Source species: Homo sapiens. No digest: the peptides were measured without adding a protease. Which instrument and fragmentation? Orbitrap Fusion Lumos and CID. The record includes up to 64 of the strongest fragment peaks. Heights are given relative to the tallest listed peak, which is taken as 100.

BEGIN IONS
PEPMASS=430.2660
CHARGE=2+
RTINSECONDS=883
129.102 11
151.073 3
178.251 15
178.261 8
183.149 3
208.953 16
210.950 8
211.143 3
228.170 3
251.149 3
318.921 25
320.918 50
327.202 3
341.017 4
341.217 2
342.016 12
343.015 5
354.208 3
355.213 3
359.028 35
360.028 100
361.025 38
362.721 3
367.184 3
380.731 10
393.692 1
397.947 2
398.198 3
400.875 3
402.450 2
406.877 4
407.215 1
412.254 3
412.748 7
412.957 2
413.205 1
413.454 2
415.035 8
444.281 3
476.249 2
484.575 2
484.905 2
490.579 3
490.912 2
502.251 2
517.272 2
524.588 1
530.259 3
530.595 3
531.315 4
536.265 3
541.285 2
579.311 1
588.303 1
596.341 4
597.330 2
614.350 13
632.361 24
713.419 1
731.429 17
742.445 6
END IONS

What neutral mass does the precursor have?
Mass (neutral) 858.517 Da, computed as (m/z − 1.00728) × 2.

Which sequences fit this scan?
KVTSPTKV (prob. 99%)

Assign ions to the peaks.
211.143 b2-NH3; 228.170 b2; 362.721 b7-H2O 2+; 444.281 y4; 531.315 y5; 596.341 b6-H2O; 597.330 b6-NH3; 614.350 b6; 632.361 y6; 713.419 y7-H2O; 731.429 y7; 742.445 b7

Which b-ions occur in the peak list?
b2, b6 and b7.

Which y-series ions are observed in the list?
y4, y5, y6 and y7.

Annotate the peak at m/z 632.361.
The ion at m/z 632.361 is y6, corresponding to the last 6 residues (TSPTKV), charge 1+.

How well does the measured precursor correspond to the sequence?
The error is 0.0 ppm relative to the theoretical m/z of 430.2660.